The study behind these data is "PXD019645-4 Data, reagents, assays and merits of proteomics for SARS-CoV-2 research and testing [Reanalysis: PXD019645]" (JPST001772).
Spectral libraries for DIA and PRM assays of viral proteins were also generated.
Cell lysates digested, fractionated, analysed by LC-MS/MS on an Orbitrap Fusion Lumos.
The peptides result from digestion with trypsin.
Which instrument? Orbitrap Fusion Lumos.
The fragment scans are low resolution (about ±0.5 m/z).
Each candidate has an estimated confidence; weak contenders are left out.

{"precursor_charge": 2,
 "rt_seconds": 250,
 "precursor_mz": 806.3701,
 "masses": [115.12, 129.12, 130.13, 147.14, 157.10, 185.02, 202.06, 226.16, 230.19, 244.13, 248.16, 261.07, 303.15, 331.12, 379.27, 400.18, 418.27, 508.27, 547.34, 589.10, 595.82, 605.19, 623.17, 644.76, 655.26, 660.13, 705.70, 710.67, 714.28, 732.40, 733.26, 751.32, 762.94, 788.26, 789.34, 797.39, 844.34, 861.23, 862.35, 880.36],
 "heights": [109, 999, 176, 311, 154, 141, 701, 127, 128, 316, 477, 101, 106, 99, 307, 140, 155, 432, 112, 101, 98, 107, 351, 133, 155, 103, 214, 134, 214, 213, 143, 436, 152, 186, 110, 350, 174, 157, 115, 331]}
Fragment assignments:
129.12 → y1-H2O
147.14 → y1
185.02 → b2-NH3
202.06 → b2
230.19 → y2-H2O
248.16 → y2
303.15 → b3
379.27 → y3
400.18 → b4-H2O
418.27 → b4
508.27 → y4
605.19 → y5-H2O
623.17 → y5
655.26 → y10++
714.28 → b6-H2O
732.40 → b6
751.32 → y6
762.94 → y12++
797.39 → precursor-H2O++
844.34 → b7-NH3
861.23 → b7
880.36 → y7
ID: SNTDKWEKDEMTK
Confidence in the match: 99%
Mods: none | Formula: C67H106N18O26S | Calculated mass: 1610.7246 Da | Precursor error: +0.6 ppm | Share of listed intensity explained: 72% | Cleavages seen: 11 of 12 | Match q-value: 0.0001 | Precursor neutral mass: 1610.726 Da | Order taken from the database: K5-W6